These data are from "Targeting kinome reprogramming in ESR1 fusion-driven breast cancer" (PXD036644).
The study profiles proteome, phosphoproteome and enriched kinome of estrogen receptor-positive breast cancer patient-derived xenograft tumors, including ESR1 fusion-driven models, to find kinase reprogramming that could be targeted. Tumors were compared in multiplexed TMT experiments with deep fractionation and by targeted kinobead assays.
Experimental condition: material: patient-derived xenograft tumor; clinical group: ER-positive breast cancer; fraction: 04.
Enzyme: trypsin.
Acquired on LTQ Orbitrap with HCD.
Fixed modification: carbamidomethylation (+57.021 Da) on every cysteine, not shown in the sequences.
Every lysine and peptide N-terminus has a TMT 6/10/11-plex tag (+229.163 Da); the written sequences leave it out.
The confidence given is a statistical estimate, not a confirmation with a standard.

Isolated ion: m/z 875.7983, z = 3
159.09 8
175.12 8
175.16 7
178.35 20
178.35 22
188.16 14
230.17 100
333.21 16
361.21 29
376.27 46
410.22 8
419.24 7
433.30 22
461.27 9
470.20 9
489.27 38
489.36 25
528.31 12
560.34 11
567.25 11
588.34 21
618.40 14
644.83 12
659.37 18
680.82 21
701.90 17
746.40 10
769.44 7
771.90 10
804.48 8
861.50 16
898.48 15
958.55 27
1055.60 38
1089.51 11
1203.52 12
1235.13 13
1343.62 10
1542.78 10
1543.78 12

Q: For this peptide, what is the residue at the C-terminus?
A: K, that is, lysine.

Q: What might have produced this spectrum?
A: MQVASGNGDRDPLPPGWEIK [very strong, 99%]

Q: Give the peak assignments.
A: 159.09 = immonium W, 230.17 = cleaved tag, 333.21 = a1, 361.21 = b1, 376.27 = y1, 461.27 = a2, 470.20 = internal PGWE, 489.27 = b2, 489.36 = y2, 528.31 = y7^2+, 560.34 = a3, 567.25 = internal PPGWE, 588.34 = b3, 618.40 = y3, 659.37 = b4, 680.82 = b11^2+, 746.40 = b5, 804.48 = y4, 861.50 = y5, 958.55 = y6, 1055.60 = y7, 1089.51 = b9, 1343.62 = b11-NH3

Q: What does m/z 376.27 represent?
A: m/z 376.27 is assigned as y1, that is, the last residue (K), charge 1+.

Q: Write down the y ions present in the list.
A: y1, y2, y3, y4, y5, y6 and y7.

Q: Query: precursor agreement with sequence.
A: theoretical_mz=875.8002; error=-2.1 ppm.

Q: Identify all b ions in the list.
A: b1, b2, b3, b4, b5, b9 and b11.